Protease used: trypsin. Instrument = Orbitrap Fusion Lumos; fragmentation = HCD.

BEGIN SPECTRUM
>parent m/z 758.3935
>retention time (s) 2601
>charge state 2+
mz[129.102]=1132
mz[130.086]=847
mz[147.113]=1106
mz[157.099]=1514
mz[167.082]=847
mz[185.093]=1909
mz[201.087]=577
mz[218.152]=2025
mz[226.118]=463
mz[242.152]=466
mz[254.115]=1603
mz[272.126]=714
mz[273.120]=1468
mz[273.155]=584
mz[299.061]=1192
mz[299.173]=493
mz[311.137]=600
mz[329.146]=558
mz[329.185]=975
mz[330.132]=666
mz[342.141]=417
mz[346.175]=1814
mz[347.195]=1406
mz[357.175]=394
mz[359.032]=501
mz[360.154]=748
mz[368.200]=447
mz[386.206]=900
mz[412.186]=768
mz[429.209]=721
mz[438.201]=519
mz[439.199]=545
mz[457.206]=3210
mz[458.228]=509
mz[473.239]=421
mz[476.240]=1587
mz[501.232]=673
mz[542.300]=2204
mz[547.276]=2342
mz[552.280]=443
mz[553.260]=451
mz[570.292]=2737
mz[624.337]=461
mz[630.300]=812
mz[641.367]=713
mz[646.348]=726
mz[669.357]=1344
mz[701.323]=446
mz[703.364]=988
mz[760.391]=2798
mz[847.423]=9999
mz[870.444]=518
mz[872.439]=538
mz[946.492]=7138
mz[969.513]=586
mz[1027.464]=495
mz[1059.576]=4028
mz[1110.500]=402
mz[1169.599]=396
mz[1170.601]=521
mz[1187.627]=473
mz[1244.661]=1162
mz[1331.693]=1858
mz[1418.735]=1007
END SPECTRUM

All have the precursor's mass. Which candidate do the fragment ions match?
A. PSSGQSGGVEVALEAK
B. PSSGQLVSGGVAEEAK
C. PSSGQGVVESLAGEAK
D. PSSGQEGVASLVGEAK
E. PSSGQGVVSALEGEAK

Final answer: B, PSSGQLVSGGVAEEAK.

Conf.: secure
Matched peaks: 129.102 (y1-H2O+) | 130.086 (y1-NH3+) | 147.113 (y1+) | 157.099 (a2+) | 167.082 (b2-H2O+) | 185.093 (b2+) | 201.087 (AE internal) | 218.152 (y2+) | 242.152 (QL internal) | 254.115 (b3-H2O+) | 272.126 (b3+) | 273.120 (SGQ internal) | 299.173 (GQL internal) | 311.137 (b4-H2O+) | 329.146 (b4+) | 329.185 (y3-H2O+) | 330.132 (AEE internal) | 347.195 (y3+) | 360.154 (SSGQ internal) | 386.206 (SGQL internal) | 429.209 (a5+) | 439.199 (b5-H2O+) | 457.206 (b5+) | 458.228 (y4-H2O+) | 476.240 (y4+) | 542.300 (a6+) | 547.276 (y5+) | 552.280 (b6-H2O+) | 553.260 (b6-NH3+) | 570.292 (b6+) | 641.367 (a7+) | 646.348 (y6+) | 669.357 (b7+) | 703.364 (y7+) | 760.391 (y8+) | 847.423 (y9+) | 870.444 (b10+) | 946.492 (y10+) | 969.513 (b11+) | 1059.576 (y11+) | 1169.599 (b13+) | 1170.601 (y12-NH3+) | 1187.627 (y12+) | 1244.661 (y13+) | 1331.693 (y14+) | 1418.735 (y15+)